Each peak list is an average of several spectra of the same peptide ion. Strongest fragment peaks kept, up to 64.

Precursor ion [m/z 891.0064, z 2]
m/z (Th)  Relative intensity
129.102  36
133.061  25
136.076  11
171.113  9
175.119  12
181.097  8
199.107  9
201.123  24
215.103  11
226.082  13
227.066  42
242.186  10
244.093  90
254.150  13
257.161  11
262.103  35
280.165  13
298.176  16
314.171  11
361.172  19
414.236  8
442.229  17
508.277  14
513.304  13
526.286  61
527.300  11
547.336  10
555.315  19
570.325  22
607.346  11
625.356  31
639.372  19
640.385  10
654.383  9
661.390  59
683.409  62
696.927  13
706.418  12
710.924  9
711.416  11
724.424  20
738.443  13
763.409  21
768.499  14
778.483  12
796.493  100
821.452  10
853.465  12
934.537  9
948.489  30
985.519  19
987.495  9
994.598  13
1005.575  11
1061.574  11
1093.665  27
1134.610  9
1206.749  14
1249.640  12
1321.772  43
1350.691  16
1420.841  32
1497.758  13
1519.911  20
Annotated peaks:
796.493  b8
244.093  y2-18
683.409  b7
526.286  PTVLD internal
661.390  b13^2+
1321.772  b13
262.103  y2
1420.841  b14
625.356  PTVLDV internal
1093.665  b11
133.061  y1
201.123  TV internal
570.325  b6
1519.911  b15
985.519  y9
361.172  y3
442.229  y4-18
298.176  PTV internal
1206.749  b12
768.499  a8
994.598  b10
513.304  b5
280.165  PTV-18 internal
778.483  b8-18
215.103  DV internal
314.171  DVV internal
711.416  b14^2+ M+1
547.336  b11^2+
242.186  b2
710.924  b14^2+
171.113  GL internal
199.107  PT internal
181.097  PT-18 internal
414.236  b4
Top hit: LKDGVGLLPTVLDVVEN, almost certain, 99%
PTMs: none; Elemental formula: C80H137N19O26; Monoisotopic mass: 1779.9982 Da; Share of listed intensity explained: 66%; Backbone bonds with an ion: 13 of 16; Source protein: D-methionine-binding lipoprotein MetQ (metQ, P28635)

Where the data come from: Sample species: Escherichia coli. Fragmentation mode: HCD.